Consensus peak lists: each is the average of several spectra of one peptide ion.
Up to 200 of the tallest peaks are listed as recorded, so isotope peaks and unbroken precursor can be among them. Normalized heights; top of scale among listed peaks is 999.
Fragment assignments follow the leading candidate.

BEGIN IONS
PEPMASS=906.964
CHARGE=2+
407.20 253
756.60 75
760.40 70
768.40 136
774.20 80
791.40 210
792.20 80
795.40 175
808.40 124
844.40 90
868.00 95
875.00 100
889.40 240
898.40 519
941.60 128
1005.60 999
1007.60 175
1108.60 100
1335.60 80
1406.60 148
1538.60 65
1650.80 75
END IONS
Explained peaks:
407.20	y3 +FLK
795.40	y7
1005.60	y9 +PL
768.40	y14^2
808.40	b7
1406.60	b13
791.40	b7-NH3
898.40	parent-H2O^2
Candidates, best first:
1) YDLSNNTPLGM(ox)ALFLK (prob. 0.90)
Formula: C82H129N19O25S | Calculated mass: 1811.9128 Da | Intensity explained: 64% | Cleavages seen: 4 of 15 | Stretches of unproven order: Y1-D2, L3-T7, P8-L9, G10-L13, F14-K16

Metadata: Species of origin: Danio rerio. How were the ions fragmented? By CID. Low-resolution MS/MS; allow 0.5 m/z on fragment masses.